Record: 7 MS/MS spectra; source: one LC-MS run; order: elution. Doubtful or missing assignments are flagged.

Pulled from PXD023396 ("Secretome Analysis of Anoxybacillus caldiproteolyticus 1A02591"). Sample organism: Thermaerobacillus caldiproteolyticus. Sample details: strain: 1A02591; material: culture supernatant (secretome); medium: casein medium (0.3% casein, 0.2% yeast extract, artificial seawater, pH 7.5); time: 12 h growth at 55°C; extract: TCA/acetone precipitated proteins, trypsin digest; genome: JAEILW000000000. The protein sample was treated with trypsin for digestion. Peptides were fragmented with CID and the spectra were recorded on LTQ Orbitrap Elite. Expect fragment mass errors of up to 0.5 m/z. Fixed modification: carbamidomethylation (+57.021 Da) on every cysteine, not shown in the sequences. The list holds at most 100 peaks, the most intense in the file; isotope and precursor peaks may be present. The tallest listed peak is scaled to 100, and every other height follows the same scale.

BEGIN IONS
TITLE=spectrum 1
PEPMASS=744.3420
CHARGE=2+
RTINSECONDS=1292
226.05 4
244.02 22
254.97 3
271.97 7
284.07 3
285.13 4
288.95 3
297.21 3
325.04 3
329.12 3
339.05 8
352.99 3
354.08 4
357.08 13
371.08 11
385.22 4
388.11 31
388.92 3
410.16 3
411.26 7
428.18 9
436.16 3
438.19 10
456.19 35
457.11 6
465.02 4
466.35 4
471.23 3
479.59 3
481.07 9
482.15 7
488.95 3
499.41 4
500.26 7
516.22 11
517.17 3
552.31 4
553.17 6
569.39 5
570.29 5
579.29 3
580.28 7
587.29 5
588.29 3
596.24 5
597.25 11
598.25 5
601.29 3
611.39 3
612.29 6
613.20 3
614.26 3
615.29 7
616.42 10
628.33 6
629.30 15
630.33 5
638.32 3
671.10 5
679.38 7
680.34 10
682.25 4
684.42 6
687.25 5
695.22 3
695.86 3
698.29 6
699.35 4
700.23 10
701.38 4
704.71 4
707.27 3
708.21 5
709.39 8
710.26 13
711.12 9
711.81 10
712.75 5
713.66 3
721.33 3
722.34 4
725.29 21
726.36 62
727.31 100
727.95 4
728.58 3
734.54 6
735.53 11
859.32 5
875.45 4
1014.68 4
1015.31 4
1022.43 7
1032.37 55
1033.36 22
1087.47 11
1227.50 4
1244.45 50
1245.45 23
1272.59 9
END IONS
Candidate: ITNHYSSNDPDPK
Posterior probability: 0.99
Error: +0.4 ppm
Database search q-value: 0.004
Organism: Thermaerobacillus caldiproteolyticus
Explained peaks: 244.02 y2, 329.12 b3, 438.19 a4 or y4-18, 456.19 y4, 457.11 y4 isotope, 553.17 y5-18, 601.29 a5, 612.29 b5-17, 629.30 b5, 630.33 b5 isotope, 698.29 b6-18, 735.53 prec-18^2, 859.32 y8, 1015.31 b9-17, 1022.43 y9, 1032.37 b9, 1033.36 b9 isotope, 1227.50 b11-17, 1244.45 b11, 1245.45 b11 isotope

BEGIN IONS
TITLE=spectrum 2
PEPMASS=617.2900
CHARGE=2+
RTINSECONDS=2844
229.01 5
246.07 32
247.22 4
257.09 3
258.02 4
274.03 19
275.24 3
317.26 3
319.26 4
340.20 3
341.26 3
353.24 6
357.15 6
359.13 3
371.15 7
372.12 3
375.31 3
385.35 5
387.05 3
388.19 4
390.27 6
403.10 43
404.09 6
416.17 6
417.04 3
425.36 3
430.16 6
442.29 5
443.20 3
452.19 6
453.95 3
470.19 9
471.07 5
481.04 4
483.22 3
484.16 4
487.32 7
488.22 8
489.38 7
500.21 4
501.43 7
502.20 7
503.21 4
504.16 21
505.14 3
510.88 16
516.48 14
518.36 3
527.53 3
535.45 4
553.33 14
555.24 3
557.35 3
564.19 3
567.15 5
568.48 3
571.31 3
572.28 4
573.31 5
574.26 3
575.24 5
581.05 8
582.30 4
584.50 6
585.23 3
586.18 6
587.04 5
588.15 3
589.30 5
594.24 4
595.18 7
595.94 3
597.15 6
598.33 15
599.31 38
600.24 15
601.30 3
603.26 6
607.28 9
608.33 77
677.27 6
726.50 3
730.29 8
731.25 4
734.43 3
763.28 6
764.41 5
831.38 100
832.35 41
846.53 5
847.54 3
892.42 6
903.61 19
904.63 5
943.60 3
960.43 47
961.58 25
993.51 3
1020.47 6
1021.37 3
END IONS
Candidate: CIEPMVNAGSR
Posterior probability: 0.99
Error: +1.0 ppm
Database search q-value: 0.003
Organism: Thermaerobacillus caldiproteolyticus
Explained peaks: 246.07 a2, 274.03 b2, 403.10 b3, 404.09 b3 isotope, 500.21 b4, 504.16 y5, 505.14 y5 isotope, 585.23 y6-18, 608.33 prec-18^2, 730.29 b6, 731.25 b6 isotope, 831.38 y8, 832.35 y8 isotope, 960.43 y9, 961.58 y9 isotope

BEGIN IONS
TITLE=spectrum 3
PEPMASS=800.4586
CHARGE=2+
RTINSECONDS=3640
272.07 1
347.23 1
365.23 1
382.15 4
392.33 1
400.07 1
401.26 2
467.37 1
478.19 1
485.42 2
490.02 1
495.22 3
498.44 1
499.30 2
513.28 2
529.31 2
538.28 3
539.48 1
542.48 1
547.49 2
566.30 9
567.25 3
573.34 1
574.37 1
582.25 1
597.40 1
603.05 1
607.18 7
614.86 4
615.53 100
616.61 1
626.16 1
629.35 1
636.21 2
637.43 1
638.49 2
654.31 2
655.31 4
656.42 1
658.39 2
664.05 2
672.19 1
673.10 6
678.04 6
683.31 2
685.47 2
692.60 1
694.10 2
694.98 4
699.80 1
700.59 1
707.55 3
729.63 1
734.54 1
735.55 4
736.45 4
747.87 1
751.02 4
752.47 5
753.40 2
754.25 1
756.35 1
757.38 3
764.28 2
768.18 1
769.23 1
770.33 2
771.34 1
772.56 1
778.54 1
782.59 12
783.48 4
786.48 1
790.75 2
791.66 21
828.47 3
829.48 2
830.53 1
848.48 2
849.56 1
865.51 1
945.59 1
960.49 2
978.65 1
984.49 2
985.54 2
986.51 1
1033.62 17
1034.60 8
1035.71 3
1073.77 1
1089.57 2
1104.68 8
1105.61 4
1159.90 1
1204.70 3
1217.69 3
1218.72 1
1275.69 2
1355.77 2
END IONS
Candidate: VGVN[Deamidated]HNLLPINRPR
Posterior probability: 0.70
Lower-ranked matches: VGVNHN[Deamidated]LLPINRPR 0.20
The doubt is over which residue is modified.
Organism: Thermaerobacillus caldiproteolyticus
Explained peaks (first sequence): 615.53 y10^2, 655.31 y5, 656.42 y5 isotope, 673.10 y11^2, 751.02 y13^2, 752.47 y6, 753.40 y6 isotope, 791.66 prec-18^2

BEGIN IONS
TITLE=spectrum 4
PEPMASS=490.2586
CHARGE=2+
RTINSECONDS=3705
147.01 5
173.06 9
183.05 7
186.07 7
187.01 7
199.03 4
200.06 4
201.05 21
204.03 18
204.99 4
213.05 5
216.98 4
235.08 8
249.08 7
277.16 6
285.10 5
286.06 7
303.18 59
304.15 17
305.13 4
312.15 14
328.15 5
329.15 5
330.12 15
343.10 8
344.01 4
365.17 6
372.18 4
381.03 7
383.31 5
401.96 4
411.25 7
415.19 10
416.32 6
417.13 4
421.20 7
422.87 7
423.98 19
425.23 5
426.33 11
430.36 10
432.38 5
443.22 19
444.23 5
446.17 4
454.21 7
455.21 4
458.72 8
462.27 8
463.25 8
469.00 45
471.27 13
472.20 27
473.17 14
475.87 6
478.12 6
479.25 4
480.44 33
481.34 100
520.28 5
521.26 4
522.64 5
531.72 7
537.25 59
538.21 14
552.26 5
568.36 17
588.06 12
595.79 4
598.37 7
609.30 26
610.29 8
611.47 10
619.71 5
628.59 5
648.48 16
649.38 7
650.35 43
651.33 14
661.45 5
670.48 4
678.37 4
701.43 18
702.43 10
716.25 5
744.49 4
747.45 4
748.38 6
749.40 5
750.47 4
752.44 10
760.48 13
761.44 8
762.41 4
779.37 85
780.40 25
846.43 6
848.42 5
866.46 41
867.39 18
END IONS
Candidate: ISELGDFAK
Posterior probability: 0.99
Error: +0.4 ppm
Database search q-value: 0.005
Organism: Thermaerobacillus caldiproteolyticus
Explained peaks: 147.01 y1, 173.06 a2, 183.05 b2-18, 201.05 b2, 312.15 b3-18, 330.12 b3, 365.17 y3, 443.22 b4, 444.23 b4 isotope, 481.34 prec-18^2, 537.25 y5, 538.21 y5 isotope, 650.35 y6, 651.33 y6 isotope, 779.37 y7, 780.40 y7 isotope, 848.42 y8-18, 866.46 y8, 867.39 y8 isotope

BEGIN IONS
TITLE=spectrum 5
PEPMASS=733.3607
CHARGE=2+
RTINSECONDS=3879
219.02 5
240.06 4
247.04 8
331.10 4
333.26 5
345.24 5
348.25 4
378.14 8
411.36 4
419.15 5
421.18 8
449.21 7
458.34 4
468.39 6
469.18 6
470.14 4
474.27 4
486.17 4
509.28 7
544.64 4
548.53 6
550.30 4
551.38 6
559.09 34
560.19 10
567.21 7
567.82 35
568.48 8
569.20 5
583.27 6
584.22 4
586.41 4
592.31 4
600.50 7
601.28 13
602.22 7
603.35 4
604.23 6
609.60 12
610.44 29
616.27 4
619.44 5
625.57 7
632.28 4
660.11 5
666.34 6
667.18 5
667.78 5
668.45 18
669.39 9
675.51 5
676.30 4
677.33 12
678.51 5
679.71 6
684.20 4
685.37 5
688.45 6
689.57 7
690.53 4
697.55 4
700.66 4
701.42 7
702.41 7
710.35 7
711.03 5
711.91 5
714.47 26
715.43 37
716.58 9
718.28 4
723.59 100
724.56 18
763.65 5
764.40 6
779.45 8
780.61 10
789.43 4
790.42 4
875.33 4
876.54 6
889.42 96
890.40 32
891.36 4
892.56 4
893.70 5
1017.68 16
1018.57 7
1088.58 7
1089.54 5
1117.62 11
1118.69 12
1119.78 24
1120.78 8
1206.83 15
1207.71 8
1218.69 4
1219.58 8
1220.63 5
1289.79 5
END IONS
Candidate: FVMAKPDEEFPR
Posterior probability: 0.99
Error: -0.2 ppm
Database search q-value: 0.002
Organism: Thermaerobacillus caldiproteolyticus
Explained peaks: 247.04 b2, 378.14 b3, 419.15 y3, 421.18 a4, 449.21 b4, 601.28 y10-18^2, 610.44 y10^2, 677.33 y5, 678.51 y5 isotope, 789.43 b7, 889.42 y7, 890.40 y7 isotope, 1017.68 y8, 1018.57 y8 isotope, 1088.58 y9, 1089.54 y9 isotope, 1219.58 y10, 1220.63 y10 isotope

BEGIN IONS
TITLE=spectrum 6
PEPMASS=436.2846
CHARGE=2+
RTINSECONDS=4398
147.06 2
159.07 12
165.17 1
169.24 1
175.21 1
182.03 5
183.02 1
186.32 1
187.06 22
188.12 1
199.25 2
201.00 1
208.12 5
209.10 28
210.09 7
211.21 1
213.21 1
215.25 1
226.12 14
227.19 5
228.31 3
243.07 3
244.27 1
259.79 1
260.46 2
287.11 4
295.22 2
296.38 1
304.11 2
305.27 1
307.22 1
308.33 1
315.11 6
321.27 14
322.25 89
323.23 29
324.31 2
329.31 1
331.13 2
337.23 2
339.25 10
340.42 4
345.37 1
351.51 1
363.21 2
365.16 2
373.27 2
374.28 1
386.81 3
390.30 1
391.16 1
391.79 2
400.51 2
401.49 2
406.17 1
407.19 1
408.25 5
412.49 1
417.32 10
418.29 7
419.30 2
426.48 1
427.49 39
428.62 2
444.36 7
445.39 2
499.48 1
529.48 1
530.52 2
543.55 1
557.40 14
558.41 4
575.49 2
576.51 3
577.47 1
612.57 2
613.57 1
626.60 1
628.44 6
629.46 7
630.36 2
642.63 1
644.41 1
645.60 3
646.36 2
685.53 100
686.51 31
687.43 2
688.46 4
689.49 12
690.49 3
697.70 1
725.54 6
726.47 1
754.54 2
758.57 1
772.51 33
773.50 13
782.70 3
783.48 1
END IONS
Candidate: VSGALALIK
Posterior probability: 0.99
Error: +0.9 ppm
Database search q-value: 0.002
Organism: Thermaerobacillus caldiproteolyticus
Explained peaks: 147.06 y1, 159.07 a2, 187.06 b2, 226.12 b3-18, 315.11 b4, 373.27 y3, 374.28 y3 isotope, 386.81 y8^2, 427.49 prec-18^2, 444.36 y4, 445.39 y4 isotope, 557.40 y5, 558.41 y5 isotope, 628.44 y6, 685.53 y7, 686.51 y7 isotope, 725.54 b8, 726.47 b8 isotope, 754.54 y8-18, 772.51 y8, 773.50 y8 isotope

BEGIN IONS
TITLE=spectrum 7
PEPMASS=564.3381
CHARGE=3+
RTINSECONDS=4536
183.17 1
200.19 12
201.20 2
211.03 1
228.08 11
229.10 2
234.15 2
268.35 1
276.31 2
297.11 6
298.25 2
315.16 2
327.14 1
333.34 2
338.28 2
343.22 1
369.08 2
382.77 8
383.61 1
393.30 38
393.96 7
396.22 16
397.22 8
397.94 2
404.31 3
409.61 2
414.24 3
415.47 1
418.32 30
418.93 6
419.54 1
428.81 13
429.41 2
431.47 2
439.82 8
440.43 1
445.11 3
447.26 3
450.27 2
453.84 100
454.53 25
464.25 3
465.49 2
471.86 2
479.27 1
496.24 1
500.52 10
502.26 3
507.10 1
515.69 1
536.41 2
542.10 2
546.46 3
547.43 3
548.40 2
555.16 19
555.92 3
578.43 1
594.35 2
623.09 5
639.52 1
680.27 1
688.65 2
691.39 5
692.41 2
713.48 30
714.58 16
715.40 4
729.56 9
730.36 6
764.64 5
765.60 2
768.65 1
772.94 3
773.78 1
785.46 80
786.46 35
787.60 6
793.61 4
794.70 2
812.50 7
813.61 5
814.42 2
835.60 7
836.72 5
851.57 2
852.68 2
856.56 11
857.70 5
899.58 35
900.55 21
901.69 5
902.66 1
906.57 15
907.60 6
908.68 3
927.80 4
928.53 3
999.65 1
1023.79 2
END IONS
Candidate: GLRPGIGLAAPQINVSK
Posterior probability: 0.99
Error: +2.1 ppm
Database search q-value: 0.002
Organism: Thermaerobacillus caldiproteolyticus
Explained peaks: 382.77 b8^2, 393.30 y7^2, 396.22 a4, 418.32 b9^2, 428.81 y8^2, 447.26 y4, 453.84 b10^2, 623.09 b13^2, 729.56 b15^2, 772.94 b16^2, 785.46 y7, 786.46 y7 isotope, 835.60 b9, 836.72 b9 isotope, 856.56 y8, 857.70 y8 isotope, 906.57 b10, 907.60 b10 isotope